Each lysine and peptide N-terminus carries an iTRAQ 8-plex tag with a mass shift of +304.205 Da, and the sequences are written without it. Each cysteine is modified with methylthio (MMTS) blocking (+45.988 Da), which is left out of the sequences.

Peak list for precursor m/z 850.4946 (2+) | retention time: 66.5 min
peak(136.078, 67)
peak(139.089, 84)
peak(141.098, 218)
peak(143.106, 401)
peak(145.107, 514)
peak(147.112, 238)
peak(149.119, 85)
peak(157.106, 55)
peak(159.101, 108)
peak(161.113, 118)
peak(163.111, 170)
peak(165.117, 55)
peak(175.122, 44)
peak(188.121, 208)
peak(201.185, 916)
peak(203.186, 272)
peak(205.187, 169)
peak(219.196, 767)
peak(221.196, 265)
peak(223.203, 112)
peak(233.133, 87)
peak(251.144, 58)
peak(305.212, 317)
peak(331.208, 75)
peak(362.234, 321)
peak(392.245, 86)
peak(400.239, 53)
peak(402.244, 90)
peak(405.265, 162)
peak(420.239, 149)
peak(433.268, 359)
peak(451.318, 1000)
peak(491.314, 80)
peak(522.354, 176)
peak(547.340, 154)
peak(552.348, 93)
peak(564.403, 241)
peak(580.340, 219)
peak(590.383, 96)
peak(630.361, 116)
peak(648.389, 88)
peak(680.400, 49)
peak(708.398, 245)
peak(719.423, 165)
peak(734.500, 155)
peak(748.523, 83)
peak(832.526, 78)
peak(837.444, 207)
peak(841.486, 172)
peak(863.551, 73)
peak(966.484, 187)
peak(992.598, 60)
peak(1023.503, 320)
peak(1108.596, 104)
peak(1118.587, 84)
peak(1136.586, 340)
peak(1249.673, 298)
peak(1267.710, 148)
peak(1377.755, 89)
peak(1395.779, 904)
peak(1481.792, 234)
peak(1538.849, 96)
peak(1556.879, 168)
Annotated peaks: 451.318 = y1, 433.268 = b2, 1136.586 = b8, 362.234 = b1, 1023.503 = b7, 305.212 = tag ion, 1249.673 = b9, 708.398 = b4, 564.403 = y2, 580.340 = b3, 837.444 = b5, 966.484 = b6, 841.486 = p-H2O 2+, 1267.710 = y8, 1108.596 = a8, 552.348 = a3, 1118.587 = b8-H2O, 863.551 = y5, 992.598 = y6, 680.400 = a4
Suggested sequence: GAFQEEGIIK
Certainty: very high, 99%
Modified residues: only the fixed ones; Formula: C63[13C]14H126N18[15N]2O22; Calculated mass: 1698.9766 Da; Precursor mass error: -1.1 ppm; Matched intensity: 37%; Bond coverage: 9 of 9; Observed mass: 1698.975 Da

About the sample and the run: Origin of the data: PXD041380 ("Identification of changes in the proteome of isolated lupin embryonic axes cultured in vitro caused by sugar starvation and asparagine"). The study's record names Lupinus albus and Lupinus mutabilis. The sample: material: embryonic axes; time: 96 h in vitro culture; medium: Heller medium. Protease used: trypsin. MS used: Q Exactive.